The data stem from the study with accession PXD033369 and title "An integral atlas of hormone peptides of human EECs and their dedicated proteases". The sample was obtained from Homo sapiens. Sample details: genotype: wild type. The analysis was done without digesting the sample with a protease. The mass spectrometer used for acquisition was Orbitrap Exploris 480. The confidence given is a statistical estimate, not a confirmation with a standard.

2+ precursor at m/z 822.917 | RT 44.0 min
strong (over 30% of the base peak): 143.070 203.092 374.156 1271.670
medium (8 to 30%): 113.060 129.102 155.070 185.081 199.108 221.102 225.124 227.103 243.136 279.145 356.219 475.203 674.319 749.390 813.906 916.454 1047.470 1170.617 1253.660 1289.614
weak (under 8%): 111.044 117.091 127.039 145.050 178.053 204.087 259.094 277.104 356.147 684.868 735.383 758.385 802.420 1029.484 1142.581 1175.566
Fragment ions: 277.104 y2, 374.156 y3, 475.203 y4, 1047.470 y9, 1175.566 y10, 1289.614 y11, 758.385 y13^2+, 243.136 b2, 356.219 b3, 1170.617 b10, 1271.670 b11, 684.868 b12^2+, 749.390 b13^2+, 259.094 y2-18, 356.147 y3-18, 225.124 b2-18, 1253.660 b11-18, 813.906 prec-18^2+, 199.108 int. TP, 227.103 int. PE, 674.319 int. PKSEMT
Peptide matches:
* [Acetyl]-SLLNKPKSEMTPEE [99%]
Calculated mass: 1643.8076 Da; Backbone bonds with an ion: 9 of 13; Protein: Small nuclear ribonucleoprotein Sm D2 (SNRPD2, P62316); Species: Homo sapiens; Observed mass: 1643.819 Da